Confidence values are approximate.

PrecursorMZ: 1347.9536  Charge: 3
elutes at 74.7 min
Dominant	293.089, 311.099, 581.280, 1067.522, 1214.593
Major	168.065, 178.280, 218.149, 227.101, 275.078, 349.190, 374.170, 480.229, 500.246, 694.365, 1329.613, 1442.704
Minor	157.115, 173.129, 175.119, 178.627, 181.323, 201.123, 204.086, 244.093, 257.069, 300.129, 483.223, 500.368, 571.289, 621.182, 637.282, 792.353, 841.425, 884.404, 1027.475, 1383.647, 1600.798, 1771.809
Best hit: SLGQNPTEAELQDMINEVDADGNGTIDFPEFLTMMAK
Confidence: 90%
Molecular formula: C172H269N43O63S3 | Theoretical neutral mass: 4040.8329 Da | Error: +1.5 ppm | Intensity explained: 62% | Bond coverage: 16 of 36
Annotation: 218.149 y(2), 349.190 y(3), 480.229 y(4), 581.280 y(5), 694.365 y(6), 841.425 y(7), 1067.522 y(9), 1214.593 y(10), 1329.613 y(11), 1442.704 y(12), 1600.798 y(14), 1771.809 y(16), 201.123 b(2), 500.246 b(5), 1027.475 b(10), 1383.647 b(13), 483.223 b(5)-NH3, 173.129 a(2), 227.101 internal-PE, 244.093 internal-QD, 300.129 internal-GQN, 374.170 internal-FPE

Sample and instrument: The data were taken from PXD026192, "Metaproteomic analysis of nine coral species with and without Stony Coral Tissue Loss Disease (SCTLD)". Experimental condition: organism: Meandrina meandrites; material: coral nubbin (tissue with skeleton). The sample was digested using trypsin. The measurements were made on Orbitrap Fusion Lumos.